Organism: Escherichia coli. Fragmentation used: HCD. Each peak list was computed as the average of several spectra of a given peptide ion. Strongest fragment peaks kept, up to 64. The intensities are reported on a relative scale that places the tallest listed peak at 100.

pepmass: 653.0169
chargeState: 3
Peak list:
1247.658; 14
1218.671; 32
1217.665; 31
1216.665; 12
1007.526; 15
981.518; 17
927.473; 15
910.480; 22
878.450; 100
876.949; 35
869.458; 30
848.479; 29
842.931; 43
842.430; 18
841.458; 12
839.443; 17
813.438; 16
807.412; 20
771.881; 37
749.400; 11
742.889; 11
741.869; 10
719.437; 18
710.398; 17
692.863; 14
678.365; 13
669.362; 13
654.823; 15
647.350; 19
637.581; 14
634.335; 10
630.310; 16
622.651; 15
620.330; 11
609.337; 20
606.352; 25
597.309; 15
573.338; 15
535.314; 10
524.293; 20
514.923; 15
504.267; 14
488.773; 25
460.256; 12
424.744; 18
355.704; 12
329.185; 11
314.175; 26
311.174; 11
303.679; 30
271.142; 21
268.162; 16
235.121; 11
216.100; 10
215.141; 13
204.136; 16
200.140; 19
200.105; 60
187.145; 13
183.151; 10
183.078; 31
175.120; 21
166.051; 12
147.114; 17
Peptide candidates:
* RHLQALEQAAEHLQQGK	0.99
Monoisotopic mass: 1956.0290 Da | Matched intensity: 36% | Bonds covered: 13 of 16 | Source protein: tRNA modification GTPase MnmE (mnmE, P25522) | Residues: 391-407 | Organism: Escherichia coli | Residues whose order the peaks leave open: R1-Q4
Peak annotations: 303.68: b5^2+ | 848.48: b7 | 314.18: internal-ALE | 488.77: b8^2+ | 606.35: b5 | 910.48: y8 | 271.14: internal-QAA | 524.29: b9^2+ | 647.35: prec-NH3^3+ | 719.44: b6 | 424.74: b7^2+ | 839.44: y7 | 710.40: y6 | 981.52: y9 | 147.11: y1 | 813.44: b14^2+ | 268.16: b4^2+ | 204.14: y2 | 573.34: y5 | 692.86: b12^2+ | 1247.66: b11 | 355.70: y6^2+ | 460.26: y4 | 749.40: b13^2+ | 535.31: b4